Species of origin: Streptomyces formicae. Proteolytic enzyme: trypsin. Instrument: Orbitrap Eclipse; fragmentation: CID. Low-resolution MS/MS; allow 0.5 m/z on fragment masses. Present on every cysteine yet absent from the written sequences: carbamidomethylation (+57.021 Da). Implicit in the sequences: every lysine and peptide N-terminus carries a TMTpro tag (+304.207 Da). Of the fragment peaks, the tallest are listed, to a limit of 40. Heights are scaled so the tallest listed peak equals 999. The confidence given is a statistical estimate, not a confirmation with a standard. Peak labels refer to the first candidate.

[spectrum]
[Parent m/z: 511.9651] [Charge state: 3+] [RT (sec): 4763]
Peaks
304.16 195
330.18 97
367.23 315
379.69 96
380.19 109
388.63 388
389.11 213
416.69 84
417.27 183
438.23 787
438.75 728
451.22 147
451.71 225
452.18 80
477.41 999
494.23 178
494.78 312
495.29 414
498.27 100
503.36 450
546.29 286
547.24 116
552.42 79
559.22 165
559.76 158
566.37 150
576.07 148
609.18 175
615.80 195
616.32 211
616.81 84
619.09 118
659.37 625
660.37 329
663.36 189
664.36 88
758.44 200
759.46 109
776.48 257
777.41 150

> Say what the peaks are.
- y(2), 304.16
- y(5)++, 330.18
- y(6)++ or b(5)-H2O++, 379.69
- b(5)++, 388.63
- y(3), 417.27
- b(6)++, 438.23
- b(7)++, 495.29
- y(4), 546.29
- y(4) M+1, 547.24
- b(8)++, 559.22
- b(9)++, 616.32
- y(5), 659.37
- y(5) M+1, 660.37
- b(4), 663.36
- b(4) M+1, 664.36
- y(6), 758.44
- y(6) M+1, 759.46
- b(5), 776.48
- b(5) M+1, 777.41

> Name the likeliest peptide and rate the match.
TGEALVIELER
Assignment confidence: 0.99
Other possibilities: none found

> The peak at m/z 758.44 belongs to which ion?
The peak at m/z 758.44 is y(6): the last 6 residues (VIELER), charge 1+.

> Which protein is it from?
Small ribosomal subunit protein uS4 (rpsD, A0A291Q476), residues 82 to 92.

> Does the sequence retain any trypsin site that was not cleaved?
Missed cleavages: none.

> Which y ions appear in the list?
y2, y3, y4, y5 and y6.